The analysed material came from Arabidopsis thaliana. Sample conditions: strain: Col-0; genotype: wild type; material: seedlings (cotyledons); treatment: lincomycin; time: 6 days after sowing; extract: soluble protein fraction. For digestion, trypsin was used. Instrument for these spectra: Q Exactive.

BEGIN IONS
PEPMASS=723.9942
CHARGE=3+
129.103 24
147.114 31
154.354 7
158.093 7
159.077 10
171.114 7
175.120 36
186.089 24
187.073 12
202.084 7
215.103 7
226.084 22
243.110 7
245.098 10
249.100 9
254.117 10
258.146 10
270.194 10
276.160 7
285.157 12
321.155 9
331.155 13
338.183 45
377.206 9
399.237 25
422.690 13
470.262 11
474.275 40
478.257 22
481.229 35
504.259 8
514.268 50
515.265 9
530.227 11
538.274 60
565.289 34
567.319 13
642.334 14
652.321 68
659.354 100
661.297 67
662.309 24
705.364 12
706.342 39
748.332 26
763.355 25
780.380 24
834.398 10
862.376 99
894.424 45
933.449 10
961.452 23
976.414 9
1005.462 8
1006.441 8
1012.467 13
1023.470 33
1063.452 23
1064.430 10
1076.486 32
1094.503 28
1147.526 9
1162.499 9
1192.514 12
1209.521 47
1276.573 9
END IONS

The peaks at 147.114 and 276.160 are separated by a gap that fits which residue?
The observed gap, 129.046, agrees with the residue mass of glutamate (E), 129.043.

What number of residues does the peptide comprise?
The peptide has 19 residues.

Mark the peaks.
| m/z | ion |
|---|---|
| 147.114 | y1 +K |
| 276.160 | y2 +E |
| 377.206 | y3 +T |
| 478.257 | y4 +T |
| 565.289 | y5 +S |
| 652.321 | y6 +S |
| 780.380 | y7 +Q |
| 894.424 | y8 +N |
| 1023.470 | y9 +E |
| 1094.503 | y10 +A |
| 1209.521 | y11 +D |
| 270.194 | b2 +RI |
| 399.237 | b3 +E |
| 514.268 | b4 +D |
| 661.297 | b5 +M[Oxidation] |
| 331.155 | b5^2+ |
| 748.332 | b6 +S |
| 862.376 | b7 +N |
| 961.452 | b8 +V |
| 481.229 | b8^2+ |
| 1076.486 | b9 +D |
| 1147.526 | b10 +A |
| 1276.573 | b11 +E |
| 129.103 | y1-H2O |
| 258.146 | y2-H2O |
| 763.355 | y7-NH3 |
| 1005.462 | y9-H2O |
| 1006.441 | y9-NH3 |
| 1192.514 | y11-NH3 |
| 422.690 | b7-H2O^2+ |
| 530.227 | b9-NH3^2+ |
| 933.449 | a8 |
| 159.077 | internal DA-CO |
| 187.073 | internal DA |
| 202.084 | internal SN |
| 215.103 | internal VD |
| 243.110 | internal NQ |

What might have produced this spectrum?
RIEDM[Oxidation]SNVDAENQSSTTEK
Conf.: 0.99
Next best: none found

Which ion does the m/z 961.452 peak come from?
The signal at m/z 961.452 is annotated b8: the first 8 residues (RIEDMSNV), charge 1+.

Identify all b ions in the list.
b2, b3, b4, b5, b6, b7, b8, b9, b10 and b11.

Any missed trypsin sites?
1 in total, after R1.

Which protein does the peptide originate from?
Deoxyhypusine hydroxylase (At3g58180, Q94JW0), residues 136 to 154 (other genes whose proteins hold it: 2).